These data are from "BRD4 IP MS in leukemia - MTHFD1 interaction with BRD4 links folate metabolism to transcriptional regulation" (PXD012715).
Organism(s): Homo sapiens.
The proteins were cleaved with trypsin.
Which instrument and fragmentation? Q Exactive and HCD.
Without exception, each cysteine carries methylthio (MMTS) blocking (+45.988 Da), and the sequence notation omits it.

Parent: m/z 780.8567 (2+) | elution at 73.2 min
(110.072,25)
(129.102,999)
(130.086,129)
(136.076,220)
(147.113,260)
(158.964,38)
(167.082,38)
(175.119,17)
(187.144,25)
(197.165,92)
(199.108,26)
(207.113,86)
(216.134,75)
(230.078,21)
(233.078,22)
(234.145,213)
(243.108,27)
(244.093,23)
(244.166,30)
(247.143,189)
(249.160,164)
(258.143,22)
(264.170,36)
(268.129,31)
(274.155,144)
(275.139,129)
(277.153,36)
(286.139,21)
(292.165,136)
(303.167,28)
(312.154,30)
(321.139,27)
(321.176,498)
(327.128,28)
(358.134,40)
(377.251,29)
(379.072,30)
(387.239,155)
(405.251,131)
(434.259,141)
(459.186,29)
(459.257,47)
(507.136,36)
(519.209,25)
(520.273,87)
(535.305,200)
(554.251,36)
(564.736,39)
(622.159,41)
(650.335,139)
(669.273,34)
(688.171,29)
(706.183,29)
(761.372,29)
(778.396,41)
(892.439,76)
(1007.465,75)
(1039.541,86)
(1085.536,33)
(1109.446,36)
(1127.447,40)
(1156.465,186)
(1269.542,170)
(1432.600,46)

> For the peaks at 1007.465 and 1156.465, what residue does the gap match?
gap=149.000; residue=cysteine (C) with methylthio (MMTS) blocking; residue mass=148.997

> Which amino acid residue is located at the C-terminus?
Lysine, i.e. K.

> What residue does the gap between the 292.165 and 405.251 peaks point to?
Delta = 113.086; match: leucine or isoleucine (L/I) (residue mass 113.084).

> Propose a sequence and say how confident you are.
KYICDNQDTISSK, 99%

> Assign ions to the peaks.
y1-18 at 129.102, y1-17 at 130.086, immonium Y at 136.076, y1 at 147.113, y2-18 at 216.134, DN internal at 230.078, y2 at 234.145, NQ internal at 243.108, QD internal at 244.093, YI-28 internal at 249.160, a2 at 264.170, b2-18 at 274.155, b2-17 at 275.139, YI internal at 277.153, b2 at 292.165, y3-18 at 303.167, y3 at 321.176, DNQ internal at 358.134, a3 at 377.251, CDN internal at 379.072, b3-18 at 387.239, b3 at 405.251, y4 at 434.259, NQDT internal at 459.186, y5 at 535.305, b4 at 554.251, y6 at 650.335, b5 at 669.273, y7-17 at 761.372, y7 at 778.396, y8 at 892.439, y9 at 1007.465, b9-18 at 1109.446, b9 at 1127.447, y10 at 1156.465, y11 at 1269.542, y12 at 1432.600